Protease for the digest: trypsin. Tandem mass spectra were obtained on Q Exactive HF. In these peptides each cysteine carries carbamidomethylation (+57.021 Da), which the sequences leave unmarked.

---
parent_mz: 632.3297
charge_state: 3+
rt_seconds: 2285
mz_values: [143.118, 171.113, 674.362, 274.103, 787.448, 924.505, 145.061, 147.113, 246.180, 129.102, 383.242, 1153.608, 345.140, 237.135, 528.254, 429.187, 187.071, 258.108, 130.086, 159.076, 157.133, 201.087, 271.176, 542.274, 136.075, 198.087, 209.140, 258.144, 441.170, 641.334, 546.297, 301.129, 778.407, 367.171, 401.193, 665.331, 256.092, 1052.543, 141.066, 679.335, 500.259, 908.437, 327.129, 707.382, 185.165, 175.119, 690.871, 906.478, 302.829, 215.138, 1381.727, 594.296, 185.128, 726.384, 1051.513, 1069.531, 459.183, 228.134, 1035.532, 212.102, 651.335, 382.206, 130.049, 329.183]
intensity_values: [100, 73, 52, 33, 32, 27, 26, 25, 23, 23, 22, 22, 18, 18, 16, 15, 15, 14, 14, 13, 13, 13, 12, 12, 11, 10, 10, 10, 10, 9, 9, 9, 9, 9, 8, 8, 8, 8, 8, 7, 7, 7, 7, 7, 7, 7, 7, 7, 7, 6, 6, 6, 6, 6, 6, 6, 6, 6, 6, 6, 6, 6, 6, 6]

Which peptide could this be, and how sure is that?
VASGEAGGITQHIGAYHVK (firm)

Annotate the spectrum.
  129.102 y(1)-H2O
  130.086 y(1)-NH3
  136.075 imm Y
  141.066 int(AS-H2O)
  143.118 a(2)
  145.061 int(SG)
  147.113 y(1)
  159.076 int(AS)
  171.113 b(2)
  187.071 int(GE)
  201.087 int(EA)
  209.140 int(HV-CO)
  215.138 int(IT)
  228.134 int(GGI)
  237.135 int(HV)
  246.180 y(2)
  256.092 int(SGE-H2O)
  258.108 int(GEA)
  258.144 b(3)
  274.103 int(SGE)
  301.129 int(YH)
  329.183 int(GGIT)
  345.140 int(ASGE)
  367.171 int(TQH)
  383.242 y(3)
  429.187 int(GAYH)
  546.297 y(4)
  674.362 y(6)
  690.871 y(13)++
  726.384 y(14)++
  787.448 y(7)
  924.505 y(8)
  1035.532 y(9)-NH3
  1153.608 y(10)

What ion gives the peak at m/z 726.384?
m/z 726.384 represents y(14)++, namely the last 14 residues (AGGITQHIGAYHVK), charge 2+.

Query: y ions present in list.
y1, y2, y3, y4, y6, y7, y8, y10, y13 and y14.

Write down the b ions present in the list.
b2 and b3.